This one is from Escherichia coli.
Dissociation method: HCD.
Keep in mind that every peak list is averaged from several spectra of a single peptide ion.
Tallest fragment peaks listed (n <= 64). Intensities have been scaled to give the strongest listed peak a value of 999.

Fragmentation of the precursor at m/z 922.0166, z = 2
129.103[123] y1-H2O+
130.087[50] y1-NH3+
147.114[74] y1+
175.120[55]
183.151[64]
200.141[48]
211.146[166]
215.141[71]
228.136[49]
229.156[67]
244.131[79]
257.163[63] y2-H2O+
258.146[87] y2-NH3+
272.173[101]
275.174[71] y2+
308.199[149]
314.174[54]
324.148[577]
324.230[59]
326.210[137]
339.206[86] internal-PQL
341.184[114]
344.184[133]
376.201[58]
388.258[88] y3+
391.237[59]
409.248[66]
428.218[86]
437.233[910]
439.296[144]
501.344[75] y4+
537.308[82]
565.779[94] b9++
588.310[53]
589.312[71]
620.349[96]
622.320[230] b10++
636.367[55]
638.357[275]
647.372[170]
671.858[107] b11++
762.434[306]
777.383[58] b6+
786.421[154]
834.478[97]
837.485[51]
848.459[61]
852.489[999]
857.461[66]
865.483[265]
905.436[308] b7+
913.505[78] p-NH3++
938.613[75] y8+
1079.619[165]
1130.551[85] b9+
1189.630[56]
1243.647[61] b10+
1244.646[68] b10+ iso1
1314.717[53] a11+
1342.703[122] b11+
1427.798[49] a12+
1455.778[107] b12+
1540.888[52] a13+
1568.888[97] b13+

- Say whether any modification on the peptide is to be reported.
  Modifications to report: none.

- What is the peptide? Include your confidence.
  - RFNMEVQPQLVLLQK - 0.99

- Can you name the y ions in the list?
  y1, y2, y3, y4 and y8.

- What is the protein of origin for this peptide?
  Probable protein kinase UbiB (ubiB, P0A6A0), residues 393 to 407.

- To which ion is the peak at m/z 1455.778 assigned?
  The m/z 1455.778 peak is b12+, meaning the first 12 residues (RFNMEVQPQLVL), charge 1+.